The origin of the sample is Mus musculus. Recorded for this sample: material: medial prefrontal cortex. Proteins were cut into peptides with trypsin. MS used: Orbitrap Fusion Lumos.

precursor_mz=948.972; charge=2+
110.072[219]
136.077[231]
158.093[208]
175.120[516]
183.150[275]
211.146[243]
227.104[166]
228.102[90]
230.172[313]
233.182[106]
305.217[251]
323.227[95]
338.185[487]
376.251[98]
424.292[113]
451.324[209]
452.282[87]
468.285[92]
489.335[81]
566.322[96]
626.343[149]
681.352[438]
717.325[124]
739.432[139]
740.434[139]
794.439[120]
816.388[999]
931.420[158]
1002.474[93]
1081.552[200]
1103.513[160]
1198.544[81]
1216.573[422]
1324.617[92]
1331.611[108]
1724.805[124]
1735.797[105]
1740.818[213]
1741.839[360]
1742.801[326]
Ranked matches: {"(+304.21)-FNDITADVYSEYR": "almost certain, 99%"}
Modified residues: a TMTpro tag on the N-terminus
Elemental formula: C79[13C]7H126N18[15N]2O28
Calculated mass: 1895.9226 Da
Intensity explained: 55%
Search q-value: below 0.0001
Protein match: Transmembrane anterior posterior transformation protein 1 (Tapt1, Q4VBD2)
Organism: Mus musculus
Neutral mass: 1895.929 Da
What each peak is: 136.077 -> Y immonium, 158.093 -> y1-NH3, 175.120 -> y1, 305.217 -> cleaved tag, 338.185 -> y2, 424.292 -> a1, 452.282 -> b1, 566.322 -> b2, 681.352 -> b3, 717.325 -> y5, 794.439 -> b4, 816.388 -> y6, 931.420 -> y7, 1081.552 -> b7, 1103.513 -> y9, 1216.573 -> y10, 1331.611 -> y11